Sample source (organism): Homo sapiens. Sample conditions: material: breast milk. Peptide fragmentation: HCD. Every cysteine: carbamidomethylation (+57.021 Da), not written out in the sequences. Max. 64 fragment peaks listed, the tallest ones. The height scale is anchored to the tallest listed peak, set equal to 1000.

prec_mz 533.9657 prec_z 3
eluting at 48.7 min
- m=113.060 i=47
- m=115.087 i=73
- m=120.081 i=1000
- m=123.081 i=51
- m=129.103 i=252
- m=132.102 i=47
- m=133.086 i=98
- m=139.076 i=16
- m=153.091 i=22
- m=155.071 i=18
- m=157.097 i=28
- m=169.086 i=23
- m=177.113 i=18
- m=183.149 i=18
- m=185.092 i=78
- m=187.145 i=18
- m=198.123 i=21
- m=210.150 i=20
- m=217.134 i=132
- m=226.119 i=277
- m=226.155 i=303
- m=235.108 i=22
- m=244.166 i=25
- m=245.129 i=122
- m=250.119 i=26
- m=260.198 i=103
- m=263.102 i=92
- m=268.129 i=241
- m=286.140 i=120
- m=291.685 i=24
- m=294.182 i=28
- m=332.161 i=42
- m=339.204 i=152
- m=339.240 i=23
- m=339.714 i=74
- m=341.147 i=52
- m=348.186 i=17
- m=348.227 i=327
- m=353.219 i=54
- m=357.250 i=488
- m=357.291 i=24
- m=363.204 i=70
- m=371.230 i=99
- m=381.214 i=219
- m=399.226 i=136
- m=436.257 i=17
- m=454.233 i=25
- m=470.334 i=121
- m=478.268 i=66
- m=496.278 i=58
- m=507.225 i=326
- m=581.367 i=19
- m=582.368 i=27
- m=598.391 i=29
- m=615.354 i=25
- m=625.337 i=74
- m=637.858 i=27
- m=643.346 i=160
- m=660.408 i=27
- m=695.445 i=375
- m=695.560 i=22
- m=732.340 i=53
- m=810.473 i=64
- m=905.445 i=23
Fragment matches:
Imm-F 120.08
y1 132.10
a2 157.10
b2 185.09
int PQ-CO 198.12
int PF-CO 217.13
int PQ 226.12
int PK 226.16
int FD-CO 235.11
int PF 245.13
y2 260.20
int FD 263.10
b3-H2O 268.13
b3 286.14
int PQI 339.20
y3-H2O 339.24
y6-NH3(2+) 339.71
int DPQ 341.15
y6(2+) 348.23
y3 357.25
a4 371.23
b4-H2O 381.21
b4 399.23
int PQIP 436.26
int DPQI 454.23
y4 470.33
b5-H2O 478.27
b5 496.28
int PFFD 507.23
y5-NH3 581.37
y5 598.39
a6 615.35
b6-H2O 625.34
b6 643.35
y6 695.45
int PFFDPQ 732.34
y7 810.47
b8 905.45
Peptide call: SPTIPFFDPQIPKL
Certainty: 99%
PTMs: none
Calculated monoisotopic mass: 1598.8708 Da
Precursor mass error: +2.8 ppm
Intensity explained: 84%
Precursor neutral mass: 1598.875 Da
Stretches of unproven order: S1-P2